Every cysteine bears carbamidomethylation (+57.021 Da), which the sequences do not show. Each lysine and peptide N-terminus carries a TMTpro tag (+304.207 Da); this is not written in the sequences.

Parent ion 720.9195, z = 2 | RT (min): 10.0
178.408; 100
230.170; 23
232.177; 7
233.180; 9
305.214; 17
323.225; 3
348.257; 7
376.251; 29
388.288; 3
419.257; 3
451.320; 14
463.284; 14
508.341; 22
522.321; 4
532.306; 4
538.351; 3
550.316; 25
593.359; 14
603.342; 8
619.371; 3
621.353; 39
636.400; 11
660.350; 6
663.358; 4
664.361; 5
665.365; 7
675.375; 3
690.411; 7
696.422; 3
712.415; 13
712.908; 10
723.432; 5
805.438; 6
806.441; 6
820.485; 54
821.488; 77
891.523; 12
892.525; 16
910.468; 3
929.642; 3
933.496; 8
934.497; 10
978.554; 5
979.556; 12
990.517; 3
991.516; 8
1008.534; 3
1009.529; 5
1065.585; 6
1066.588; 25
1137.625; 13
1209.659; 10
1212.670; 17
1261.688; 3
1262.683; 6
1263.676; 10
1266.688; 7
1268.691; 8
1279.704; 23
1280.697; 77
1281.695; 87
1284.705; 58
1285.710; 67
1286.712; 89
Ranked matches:
1) ASSAPSQGK (0.99)
PTMs: only the fixed ones
Formula: C49[13C]14H107N13[15N]4O20
Calculated mass: 1439.8229 Da
Error: +1.0 ppm
Share of listed intensity explained: 27%
Backbone bonds with an ion: 8 of 8
From protein: [F-actin]-monooxygenase MICAL3 (MICAL3, Q7RTP6)
Location: 1635-1643
Species: Homo sapiens
Order not shown by the fragments: none
What each peak is: 305.214 tag ion; 348.257 a1; 376.251 b1; 451.320 y1; 463.284 b2; 508.341 y2; 522.321 a3; 532.306 b3-H2O; 550.316 b3; 593.359 a4; 603.342 b4-H2O; 619.371 y3-NH3; 621.353 b4; 636.400 y3; 723.432 y4; 805.438 b6; 806.441 b6 13C; 820.485 y5; 891.523 y6; 933.496 b7; 978.554 y7; 990.517 b8; 1065.585 y8

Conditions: The material is from Homo sapiens. Sample details: strain: HCT116; material: cell lysate; extract: soluble fraction after 48-58 °C heat gradient; multiplexed treatments: water control, O-acetyl-ADP-ribose, ADP-ribose, nicotinamide, NAD, AMP (1 mM each). The enzyme used for digestion was trypsin. The mass spectrometer used was Orbitrap Fusion Lumos, with HCD as the fragmentation method.